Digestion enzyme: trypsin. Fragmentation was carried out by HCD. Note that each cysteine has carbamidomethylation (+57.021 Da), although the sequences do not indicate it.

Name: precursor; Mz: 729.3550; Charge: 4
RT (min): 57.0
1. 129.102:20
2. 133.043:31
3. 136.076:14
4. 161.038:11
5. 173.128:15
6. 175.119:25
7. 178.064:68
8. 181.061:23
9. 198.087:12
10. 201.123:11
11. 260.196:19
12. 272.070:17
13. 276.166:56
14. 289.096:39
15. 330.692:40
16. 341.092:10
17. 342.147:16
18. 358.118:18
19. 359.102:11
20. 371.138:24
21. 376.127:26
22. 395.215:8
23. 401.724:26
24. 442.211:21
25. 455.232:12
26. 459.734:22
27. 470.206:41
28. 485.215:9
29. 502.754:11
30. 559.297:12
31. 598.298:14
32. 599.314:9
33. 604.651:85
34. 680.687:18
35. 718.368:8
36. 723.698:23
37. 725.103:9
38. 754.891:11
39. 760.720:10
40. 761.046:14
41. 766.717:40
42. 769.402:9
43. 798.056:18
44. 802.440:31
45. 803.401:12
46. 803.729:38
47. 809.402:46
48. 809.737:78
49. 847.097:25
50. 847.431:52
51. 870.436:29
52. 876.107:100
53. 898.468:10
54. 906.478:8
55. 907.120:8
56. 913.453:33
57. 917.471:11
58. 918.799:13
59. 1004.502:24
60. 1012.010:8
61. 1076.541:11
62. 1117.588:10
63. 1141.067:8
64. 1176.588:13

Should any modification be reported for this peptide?
No.

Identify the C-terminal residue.
Arginine, i.e. R.

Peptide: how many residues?
23 amino acid residues.

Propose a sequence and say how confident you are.
CQSLQEELDFRKSVFEEEVRETR [0.99]

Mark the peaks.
{"a1": 133.043, "internal SL-CO": 173.128, "y1": 175.119, "internal SL": 201.123, "b2-NH3": 272.070, "y2": 276.166, "b2": 289.096, "y5++": 330.692, "b3-H2O": 358.118, "b3-NH3": 359.102, "b3": 376.127, "y6++": 395.215, "y7++": 459.734, "y14+++": 604.651, "y16+++": 680.687, "y17+++": 723.698, "precursor-NH3++++": 725.103, "y12++": 754.891, "y18+++": 766.717, "y19+++": 809.402, "y19+++ M+1": 809.737, "y20+++": 847.097, "y20+++ M+1": 847.431, "y21+++": 876.107, "y14++": 906.478, "y22+++": 918.799, "y16-NH3++": 1012.010, "y17-NH3++": 1076.541, "y18-NH3++": 1141.067}

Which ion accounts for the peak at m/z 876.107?
The signal at m/z 876.107 corresponds to y21+++, namely the last 21 residues (SLQEELDFRKSVFEEEVRETR), charge 3+.